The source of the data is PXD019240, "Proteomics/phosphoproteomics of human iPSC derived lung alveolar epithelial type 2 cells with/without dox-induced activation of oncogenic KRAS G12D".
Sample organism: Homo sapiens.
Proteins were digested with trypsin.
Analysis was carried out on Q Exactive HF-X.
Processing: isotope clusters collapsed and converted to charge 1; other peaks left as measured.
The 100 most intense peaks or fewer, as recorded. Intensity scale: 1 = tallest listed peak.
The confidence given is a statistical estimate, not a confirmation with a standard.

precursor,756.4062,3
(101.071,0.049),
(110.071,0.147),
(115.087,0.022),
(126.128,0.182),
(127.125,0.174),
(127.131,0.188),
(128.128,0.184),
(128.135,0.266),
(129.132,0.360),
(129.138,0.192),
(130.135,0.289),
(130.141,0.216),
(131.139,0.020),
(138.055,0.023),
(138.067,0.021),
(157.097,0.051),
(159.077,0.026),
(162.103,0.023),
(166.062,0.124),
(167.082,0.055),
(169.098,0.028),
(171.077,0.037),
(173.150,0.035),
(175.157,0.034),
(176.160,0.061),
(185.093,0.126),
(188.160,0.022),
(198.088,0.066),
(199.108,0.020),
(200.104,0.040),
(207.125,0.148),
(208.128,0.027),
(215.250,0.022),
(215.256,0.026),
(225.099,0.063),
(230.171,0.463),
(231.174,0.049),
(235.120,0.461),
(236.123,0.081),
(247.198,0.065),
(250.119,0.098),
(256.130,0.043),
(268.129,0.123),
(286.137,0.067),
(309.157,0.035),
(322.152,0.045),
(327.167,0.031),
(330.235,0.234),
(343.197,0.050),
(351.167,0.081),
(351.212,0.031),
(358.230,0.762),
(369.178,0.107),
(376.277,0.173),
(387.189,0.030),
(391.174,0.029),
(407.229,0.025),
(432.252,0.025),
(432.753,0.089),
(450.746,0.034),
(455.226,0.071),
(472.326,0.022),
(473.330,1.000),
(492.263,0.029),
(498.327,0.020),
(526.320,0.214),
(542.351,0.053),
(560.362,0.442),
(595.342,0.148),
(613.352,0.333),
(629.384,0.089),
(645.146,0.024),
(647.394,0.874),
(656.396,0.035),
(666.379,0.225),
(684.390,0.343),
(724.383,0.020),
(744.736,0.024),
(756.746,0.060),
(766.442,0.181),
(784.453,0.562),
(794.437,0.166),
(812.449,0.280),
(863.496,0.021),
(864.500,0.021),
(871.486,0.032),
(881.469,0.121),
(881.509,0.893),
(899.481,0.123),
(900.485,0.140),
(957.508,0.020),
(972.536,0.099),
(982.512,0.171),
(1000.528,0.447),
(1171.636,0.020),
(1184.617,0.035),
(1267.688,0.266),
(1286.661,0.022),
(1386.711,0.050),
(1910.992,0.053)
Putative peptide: [+229.1629]-QPASAQSTPSTTPHSSPK[+229.1629]
How sure: firm, 99%
PTMs: a TMT 6/10/11-plex tag on the N-terminus and a TMT 6/10/11-plex tag on K18
Calculated monoisotopic mass: 2266.1959 Da
Precursor mass error: +0.4 ppm
Share of listed intensity explained: 89%
Cleavages seen: 14 of 17
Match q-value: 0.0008
Protein: Putative monooxygenase p33MONOX (KIAA1191, Q96A73)
Organism: Homo sapiens
Observed mass: 2266.197 Da
Ions assigned: 473.330: y2; 881.509: y6; 647.394: y4; 358.230: b1; 784.453: y5; 230.171: tag ion; 235.120: internal-PH; 1000.528: b8; 560.362: y3; 129.132: reporter ion; 684.390: b5; 613.352: b4; 130.135: reporter ion; 812.449: b6; 1267.688: y10; 128.135: reporter ion; 330.235: a1; 666.379: b5-18; 130.141: reporter ion; 526.320: b3; 129.138: reporter ion; 127.131: reporter ion; 128.128: reporter ion; 126.128: reporter ion; 766.442: y5-18; 127.125: reporter ion; 376.277: y1; 982.512: b8-18; 794.437: b6-18; 595.342: b4-18; 207.125: internal-PH-28; 110.071: immonium H; 900.485: b7 M+1; 185.093: internal-PS; 899.481: b7; 881.469: b7-18; 972.536: a8; 629.384: y4-18; 236.123: internal-PH M+1; 455.226: internal-PASAQ; 225.099: internal-HS; 167.082: internal-PS-18; 542.351: y3-18; 157.097: internal-PS-28; 1386.711: b12; 231.174: tag ion M+1; 101.071: immonium Q; 322.152: internal-PHS; 256.130: internal-PAS; 200.104: internal-AQ; 656.396: a5; 1184.617: b10; 871.486: a7; 327.167: internal-PASA; 387.189: internal-TPST; 169.098: internal-PA; 208.128: internal-PH-28 M+1; 159.077: internal-AS; 432.252: y6-18(2+); 864.500: y6-18 M+1; 863.496: y6-18; 498.327: a3; 199.108: internal-TP; 131.139: reporter ion